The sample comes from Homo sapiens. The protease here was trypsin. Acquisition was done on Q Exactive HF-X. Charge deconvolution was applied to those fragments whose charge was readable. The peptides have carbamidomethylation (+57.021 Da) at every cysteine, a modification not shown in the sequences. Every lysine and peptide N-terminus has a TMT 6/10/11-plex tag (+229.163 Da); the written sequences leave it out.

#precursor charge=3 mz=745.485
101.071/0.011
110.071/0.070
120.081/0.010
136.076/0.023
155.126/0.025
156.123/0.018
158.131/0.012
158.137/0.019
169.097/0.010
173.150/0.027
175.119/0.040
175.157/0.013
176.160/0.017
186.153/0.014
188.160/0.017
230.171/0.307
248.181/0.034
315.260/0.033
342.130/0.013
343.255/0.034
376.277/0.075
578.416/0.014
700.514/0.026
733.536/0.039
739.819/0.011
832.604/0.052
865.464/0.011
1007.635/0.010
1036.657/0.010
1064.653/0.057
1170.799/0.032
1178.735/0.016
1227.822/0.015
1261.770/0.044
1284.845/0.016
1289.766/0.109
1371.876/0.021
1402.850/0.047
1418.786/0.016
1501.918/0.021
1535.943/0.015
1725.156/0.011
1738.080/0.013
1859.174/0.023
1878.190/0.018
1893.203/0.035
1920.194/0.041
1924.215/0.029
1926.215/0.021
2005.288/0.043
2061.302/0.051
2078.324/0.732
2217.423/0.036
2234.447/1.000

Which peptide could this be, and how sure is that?
IKYSGGPQIVKK
Confidence in the match: 0.99

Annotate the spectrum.
m/z 2234.447: precursor
m/z 230.171: intact tag
m/z 1289.766: b(8)
m/z 376.277: y(1)
m/z 1064.653: b(6)
m/z 832.604: y(3)
m/z 1402.850: b(9)
m/z 1261.770: a(8)
m/z 733.536: y(2)
m/z 343.255: b(1)
m/z 315.260: a(1)
m/z 1170.799: y(6)
m/z 700.514: b(2)
m/z 136.076: immonium Y
m/z 1859.174: b(11)
m/z 1501.918: b(10)
m/z 1371.876: y(9)
m/z 1284.845: y(8)
m/z 1227.822: y(7)
m/z 101.071: immonium Q
m/z 739.819: precursor-NH3^3+
m/z 1036.657: a(6)
m/z 1007.635: b(5)

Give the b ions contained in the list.
b1, b2, b5, b6, b8, b9, b10 and b11.